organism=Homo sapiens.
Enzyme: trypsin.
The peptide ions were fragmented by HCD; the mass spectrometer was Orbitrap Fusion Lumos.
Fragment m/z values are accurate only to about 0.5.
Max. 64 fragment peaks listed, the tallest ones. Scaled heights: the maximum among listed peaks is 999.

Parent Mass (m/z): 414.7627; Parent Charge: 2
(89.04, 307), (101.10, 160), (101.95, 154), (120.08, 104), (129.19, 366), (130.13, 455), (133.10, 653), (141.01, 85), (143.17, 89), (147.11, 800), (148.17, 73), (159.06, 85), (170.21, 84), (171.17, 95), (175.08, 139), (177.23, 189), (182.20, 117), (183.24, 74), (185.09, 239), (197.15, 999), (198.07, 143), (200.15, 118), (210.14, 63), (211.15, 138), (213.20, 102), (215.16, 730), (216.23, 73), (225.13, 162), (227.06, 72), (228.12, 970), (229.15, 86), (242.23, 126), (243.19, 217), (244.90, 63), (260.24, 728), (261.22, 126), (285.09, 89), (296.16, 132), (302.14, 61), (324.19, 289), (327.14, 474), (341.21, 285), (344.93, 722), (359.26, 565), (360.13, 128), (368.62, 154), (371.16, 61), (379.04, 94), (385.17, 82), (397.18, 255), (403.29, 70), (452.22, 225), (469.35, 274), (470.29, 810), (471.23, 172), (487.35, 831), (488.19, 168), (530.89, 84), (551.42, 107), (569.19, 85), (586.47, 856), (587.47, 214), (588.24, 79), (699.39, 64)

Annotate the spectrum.
147.11 y(1) +K; 260.24 y(2) +L; 359.26 y(3) +V; 487.35 y(4) +Q; 586.47 y(5) +V; 699.39 y(6) +L; 243.19 b(2) +EL; 470.29 b(4) +VQ; 129.19 y(1)-H2O; 242.23 y(2)-H2O; 225.13 b(2)-H2O; 324.19 b(3)-H2O; 452.22 b(4)-H2O; 551.42 b(5)-H2O; 215.16 a(2); 360.13 y(3) isotope; 471.23 b(4) isotope; 488.19 y(4) isotope; 587.47 y(5) isotope

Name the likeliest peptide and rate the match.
{"ELVQVLK": "very strong, 99%"}

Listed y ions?
y1, y2, y3, y4, y5 and y6.